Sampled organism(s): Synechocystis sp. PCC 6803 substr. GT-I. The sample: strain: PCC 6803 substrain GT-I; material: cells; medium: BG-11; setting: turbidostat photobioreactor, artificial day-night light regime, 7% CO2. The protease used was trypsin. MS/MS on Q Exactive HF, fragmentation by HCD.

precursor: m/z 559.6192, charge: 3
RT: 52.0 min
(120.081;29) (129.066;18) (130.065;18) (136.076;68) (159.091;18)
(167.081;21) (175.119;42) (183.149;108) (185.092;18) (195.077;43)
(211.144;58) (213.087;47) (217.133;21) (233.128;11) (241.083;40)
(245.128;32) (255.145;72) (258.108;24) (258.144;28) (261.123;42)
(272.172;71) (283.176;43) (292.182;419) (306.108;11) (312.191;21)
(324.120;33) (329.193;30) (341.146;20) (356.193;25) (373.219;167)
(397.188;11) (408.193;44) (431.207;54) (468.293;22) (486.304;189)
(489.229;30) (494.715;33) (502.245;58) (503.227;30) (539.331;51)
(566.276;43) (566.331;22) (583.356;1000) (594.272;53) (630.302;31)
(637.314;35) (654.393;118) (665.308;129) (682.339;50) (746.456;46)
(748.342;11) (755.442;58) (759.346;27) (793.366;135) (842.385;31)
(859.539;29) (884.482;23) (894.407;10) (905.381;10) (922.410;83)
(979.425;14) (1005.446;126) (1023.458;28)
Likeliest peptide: YPFWAQETAPLTPR (0.98)
Elemental formula: C80H113N19O21
Precursor error: -0.0 ppm
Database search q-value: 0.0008
Protein: Cytochrome f (petA, P26287)
Residues: 45-58
Species: Synechocystis sp.
Cleavage: one end was not made by the enzyme
Residues the ladder does not order: Y1-P2
Interpreted peaks:
175.119: y1 +R
272.172: y2 +P
373.219: y3 +T
486.304: y4 +L
583.356: y5 +P
292.182: y5++
654.393: y6 +A
755.442: y7 +T
884.482: y8 +E
261.123: b2 +YP
408.193: b3 +F
594.272: b4 +W
665.308: b5 +A
793.366: b6 +Q
922.410: b7 +E
1023.458: b8 +T
255.145: y2-NH3
356.193: y3-NH3
468.293: y4-H2O
566.331: y5-NH3
283.176: y5-H2O++
905.381: b7-NH3
1005.446: b8-H2O
233.128: a2
566.276: a4
637.314: a5
183.149: internal-PL-CO
211.144: internal-PL
217.133: internal-PF-CO
245.128: internal-PF
258.108: internal-QE
312.191: internal-PLT
431.207: internal-PFW
502.245: internal-PFWA
630.302: internal-PFWAQ
759.346: internal-PFWAQE
120.081: imm F
136.076: imm Y
159.091: imm W